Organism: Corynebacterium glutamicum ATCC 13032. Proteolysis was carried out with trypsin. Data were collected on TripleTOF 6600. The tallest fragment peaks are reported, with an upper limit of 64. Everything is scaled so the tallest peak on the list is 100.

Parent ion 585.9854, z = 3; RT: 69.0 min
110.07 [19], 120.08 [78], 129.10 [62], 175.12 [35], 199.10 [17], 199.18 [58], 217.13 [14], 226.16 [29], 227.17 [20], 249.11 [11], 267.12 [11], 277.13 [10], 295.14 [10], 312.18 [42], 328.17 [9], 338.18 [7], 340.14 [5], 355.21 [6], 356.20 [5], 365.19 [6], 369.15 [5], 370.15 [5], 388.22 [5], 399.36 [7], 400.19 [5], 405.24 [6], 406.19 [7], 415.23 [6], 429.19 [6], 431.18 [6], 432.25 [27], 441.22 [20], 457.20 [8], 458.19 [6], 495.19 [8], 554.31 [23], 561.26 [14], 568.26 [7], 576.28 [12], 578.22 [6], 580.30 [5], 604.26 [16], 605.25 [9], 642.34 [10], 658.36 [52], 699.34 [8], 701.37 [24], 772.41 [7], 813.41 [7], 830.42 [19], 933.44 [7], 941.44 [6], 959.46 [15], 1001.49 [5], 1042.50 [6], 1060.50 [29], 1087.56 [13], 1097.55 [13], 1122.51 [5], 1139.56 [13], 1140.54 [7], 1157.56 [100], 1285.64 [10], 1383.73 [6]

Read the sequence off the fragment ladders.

The 3+ precursor ion, m/z 585.9854, has neutral mass 1754.934 Da.

y ions: C-terminus first, starting mass water plus a proton (19.018):
y1 175.12: +156.10 = R
y2 312.18: +137.06 = H
y3 441.22: +129.04 = E
y4 554.31: +113.09 = L/I
y5 701.37: +147.06 = F
y6 830.42: +129.05 = E
y7 959.46: +129.04 = E
y8 1060.50: +101.04 = T
y9 1157.56: +97.06 = P
y10 1285.64: +128.08 = K
MH+ minus the last y ion: 470.30 = a gap that this step does not resolve

Putting the steps together: [470.30]KPTEEFLEHR. This is not a full sequence. Leu and Ile weigh the same, so both are written L.

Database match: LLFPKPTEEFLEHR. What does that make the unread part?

- LLFP: calculated 470.289, observed 470.30
Total: 1754.936 Da calculated, 1754.934 Da from the precursor.

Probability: 99%
Fragment ions: imm. F 120.08 | y1 175.12 | a2 199.18 | y2 312.18 | y3 441.22 | y4 554.31 | p-NH3+++ 580.30 | int. PTEEF 604.26 | b11++ 658.36 | y5 701.37 | y13-NH3++ 813.41 | y6 830.42 | y7-H2O 941.44 | y7 959.46 | y8-H2O 1042.50 | y8 1060.50 | y9-H2O 1139.56 | y9-NH3 1140.54 | y9 1157.56 | y10 1285.64